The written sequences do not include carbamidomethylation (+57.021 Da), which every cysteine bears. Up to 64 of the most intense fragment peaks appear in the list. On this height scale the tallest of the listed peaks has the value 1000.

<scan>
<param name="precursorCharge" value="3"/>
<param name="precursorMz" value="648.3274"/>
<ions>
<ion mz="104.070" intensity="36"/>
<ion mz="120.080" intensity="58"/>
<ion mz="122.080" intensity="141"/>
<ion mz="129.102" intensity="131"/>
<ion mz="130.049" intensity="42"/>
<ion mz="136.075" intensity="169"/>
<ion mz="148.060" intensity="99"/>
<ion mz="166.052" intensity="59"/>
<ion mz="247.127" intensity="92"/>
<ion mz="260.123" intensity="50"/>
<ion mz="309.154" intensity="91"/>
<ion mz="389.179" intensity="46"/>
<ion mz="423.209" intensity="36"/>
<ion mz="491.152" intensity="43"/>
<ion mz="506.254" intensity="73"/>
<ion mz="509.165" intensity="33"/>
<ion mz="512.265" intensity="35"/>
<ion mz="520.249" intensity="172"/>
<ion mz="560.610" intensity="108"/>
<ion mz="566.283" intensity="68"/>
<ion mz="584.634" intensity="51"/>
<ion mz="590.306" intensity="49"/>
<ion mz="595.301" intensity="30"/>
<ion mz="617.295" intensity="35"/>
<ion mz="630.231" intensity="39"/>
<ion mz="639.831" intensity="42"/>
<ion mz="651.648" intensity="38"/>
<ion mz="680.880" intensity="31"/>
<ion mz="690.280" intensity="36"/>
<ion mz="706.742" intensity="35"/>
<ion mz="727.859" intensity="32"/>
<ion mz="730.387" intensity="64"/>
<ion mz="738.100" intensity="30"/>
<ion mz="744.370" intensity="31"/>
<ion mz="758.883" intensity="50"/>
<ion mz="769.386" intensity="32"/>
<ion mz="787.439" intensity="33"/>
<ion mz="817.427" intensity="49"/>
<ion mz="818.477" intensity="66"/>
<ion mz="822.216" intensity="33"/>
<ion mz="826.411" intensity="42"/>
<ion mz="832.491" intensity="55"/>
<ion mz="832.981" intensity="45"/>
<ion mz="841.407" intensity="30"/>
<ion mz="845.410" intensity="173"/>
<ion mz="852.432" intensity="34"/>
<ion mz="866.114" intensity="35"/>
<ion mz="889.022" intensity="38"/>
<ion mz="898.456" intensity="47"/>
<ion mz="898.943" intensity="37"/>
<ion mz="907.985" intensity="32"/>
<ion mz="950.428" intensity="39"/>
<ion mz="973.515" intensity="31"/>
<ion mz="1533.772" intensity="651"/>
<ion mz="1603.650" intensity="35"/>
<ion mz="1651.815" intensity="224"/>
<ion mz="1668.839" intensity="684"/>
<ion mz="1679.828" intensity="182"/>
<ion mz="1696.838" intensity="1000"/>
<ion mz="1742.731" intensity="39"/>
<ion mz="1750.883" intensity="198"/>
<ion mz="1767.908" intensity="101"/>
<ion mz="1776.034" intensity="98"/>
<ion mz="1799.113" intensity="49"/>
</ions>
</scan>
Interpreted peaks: 120.080: immonium F | 130.049: y_1-H2O | 136.075: immonium Y | 148.060: y_1 | 247.127: y_2 | 309.154: b_5++ | 423.209: b_7++ | 520.249: b_4 | 617.295: b_5 | 730.387: b_6 | 758.883: b_13-NH3++ | 845.410: b_7 | 898.456: b_15++ | 1533.772: b_13 | 1668.839: a_14 | 1696.838: b_14
Sequences that fit:
  YREAPIDKKGNFNYVE (very high, 99%)
Modifications: none
Elemental formula: C88H131N23O27
Calculated monoisotopic mass: 1941.9585 Da
Matched intensity: 55%
Backbone bonds with an ion: 7 of 15
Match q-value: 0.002
From protein: Myosin regulatory light polypeptide 9 (MYL9, P24844)
Order taken from the database: Y1-A4, K8-N13

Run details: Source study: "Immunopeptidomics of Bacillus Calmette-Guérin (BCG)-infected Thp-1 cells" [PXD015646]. Recorded for this sample: organism: Homo sapiens infected with Mycobacterium bovis BCG; strain: THP-1; material: macrophage-like cells (PMA-differentiated); treatment: infection with BCG-GFP; extract: HLA class I-bound peptides (W6/32 immunoprecipitation); fraction: pooled odd HPLC fractions. The workflow contained no protease digestion step. MS/MS acquired on Orbitrap Fusion Lumos.